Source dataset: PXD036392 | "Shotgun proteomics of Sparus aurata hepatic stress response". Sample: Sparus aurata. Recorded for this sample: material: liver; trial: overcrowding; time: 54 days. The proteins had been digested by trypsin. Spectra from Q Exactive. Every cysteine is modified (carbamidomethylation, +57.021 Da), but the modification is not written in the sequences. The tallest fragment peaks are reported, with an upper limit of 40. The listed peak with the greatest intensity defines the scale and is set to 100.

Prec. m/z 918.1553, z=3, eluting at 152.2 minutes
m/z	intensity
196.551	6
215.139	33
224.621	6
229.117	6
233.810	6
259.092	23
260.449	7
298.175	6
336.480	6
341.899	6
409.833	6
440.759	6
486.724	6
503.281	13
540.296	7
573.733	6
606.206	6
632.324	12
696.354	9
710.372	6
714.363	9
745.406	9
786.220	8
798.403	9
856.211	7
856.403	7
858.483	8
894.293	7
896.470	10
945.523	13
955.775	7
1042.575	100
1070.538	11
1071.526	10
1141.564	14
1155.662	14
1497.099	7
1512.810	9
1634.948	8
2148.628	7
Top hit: TLVAAEELQDAVEEVLPSLLEEQVK - 99%
Modifications: none
Formula: C121H202N28O44
Bonds covered: 12 of 24
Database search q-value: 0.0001
Protein's organism: Sparus aurata
Order taken from the database: T1-L2, V3-E7, L8-D10, E13-V15, E22-K25
Peak annotations: {"y4": 503.281, "y5": 632.324, "y6": 745.406, "y7": 858.483, "y8": 945.523, "y9": 1042.575, "y10": 1155.662, "y13": 1512.810, "b2": 215.139, "b7": 714.363, "b10": 1070.538, "b11": 1141.564, "b7-18": 696.354, "VE internal": 229.117, "EE internal": 259.092, "LPS internal": 298.175}